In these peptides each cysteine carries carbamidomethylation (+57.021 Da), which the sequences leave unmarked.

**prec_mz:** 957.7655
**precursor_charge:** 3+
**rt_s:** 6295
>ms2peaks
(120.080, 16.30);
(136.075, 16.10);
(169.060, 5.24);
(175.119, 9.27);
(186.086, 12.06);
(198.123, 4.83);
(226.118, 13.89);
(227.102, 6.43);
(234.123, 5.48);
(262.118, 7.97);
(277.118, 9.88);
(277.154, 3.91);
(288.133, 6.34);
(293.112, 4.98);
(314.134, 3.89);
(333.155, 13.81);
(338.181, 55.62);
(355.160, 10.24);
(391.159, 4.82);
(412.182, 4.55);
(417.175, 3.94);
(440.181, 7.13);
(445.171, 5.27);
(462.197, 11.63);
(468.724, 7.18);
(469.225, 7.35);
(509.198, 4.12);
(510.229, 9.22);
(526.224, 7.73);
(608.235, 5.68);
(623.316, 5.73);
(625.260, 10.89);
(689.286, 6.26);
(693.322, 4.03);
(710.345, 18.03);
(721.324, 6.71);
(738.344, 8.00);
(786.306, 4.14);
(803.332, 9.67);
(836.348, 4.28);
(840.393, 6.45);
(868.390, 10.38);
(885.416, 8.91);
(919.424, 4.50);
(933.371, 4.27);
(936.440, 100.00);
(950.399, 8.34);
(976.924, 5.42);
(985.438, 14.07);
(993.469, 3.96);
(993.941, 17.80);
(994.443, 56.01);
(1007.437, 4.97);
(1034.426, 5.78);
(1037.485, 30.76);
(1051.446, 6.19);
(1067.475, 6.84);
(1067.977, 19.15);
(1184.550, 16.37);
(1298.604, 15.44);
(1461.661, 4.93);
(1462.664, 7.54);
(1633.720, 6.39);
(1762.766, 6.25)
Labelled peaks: 120.080 immonium F, 136.075 immonium Y, 169.060 b2-NH3+, 175.119 y1+, 186.086 b2+, 198.123 int(PQ-CO), 226.118 int(PQ), 227.102 int(PE), 234.123 int(NF-CO), 262.118 int(NF), 277.118 int(FE), 277.154 int(YL), 293.112 int(EY), 314.134 int(PES), 333.155 b3+, 338.181 y2+, 355.160 int(PQE), 391.159 int(NFE), 412.182 int(PQEG), 440.181 int(FEY), 445.171 b4-NH3+, 462.197 b4+, 468.724 y8++, 469.225 y8++ isotope, 510.229 y4+, 526.224 int(YNFT), 608.235 b5-NH3+, 623.316 y5+, 625.260 b5+, 689.286 int(PQEGNY), 693.322 y6-NH3+, 710.345 y6+, 721.324 b6-NH3+, 738.344 b6+, 868.390 b7-NH3+, 885.416 b7+, 936.440 y8+, 985.438 y17-NH3++, 993.941 y17++, 1037.485 y9+, 1067.475 y18++, 1184.550 y10+, 1298.604 y11+, 1461.661 y12+, 1462.664 y12+ isotope
Call: ANFEYLFPQEGNYNFTPESLGDYR (0.99)
Molecular formula: C132H179N31O42 | Intensity explained: 77% | Cleavages seen: 16 of 23 | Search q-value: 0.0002 | Source protein: Uncharacterized protein (NVIE_023340, A0A060HM90) | Position in protein: 118-141 | Protein's organism: Nitrososphaera viennensis | Residues the ladder does not order: A1-N2, P8-N12, P17-E18, G21-D22

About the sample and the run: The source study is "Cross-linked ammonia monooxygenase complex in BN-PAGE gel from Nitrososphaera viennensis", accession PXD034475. Derived from Nitrososphaera viennensis EN76. The study investigates the subunit composition and structure of the archaeal ammonia monooxygenase (AMO) complex. This dataset holds the in-gel DSSO cross-linking of the AMO band cut from a blue-native PAGE gel of Nitrososphaera viennensis membrane extracts, one sample measured with and without FAIMS at several compensation voltages. The sample: strain: EN76; material: membrane protein complex (ammonia monooxygenase band); treatment: DSSO cross-linking; medium: freshwater medium with ammonium chloride and pyruvate, continuous culture; extract: DDM membrane extract, BN-PAGE band 7. Enzymatic digestion was performed using trypsin. MS2 spectra: HCD, acquired on Q Exactive HF.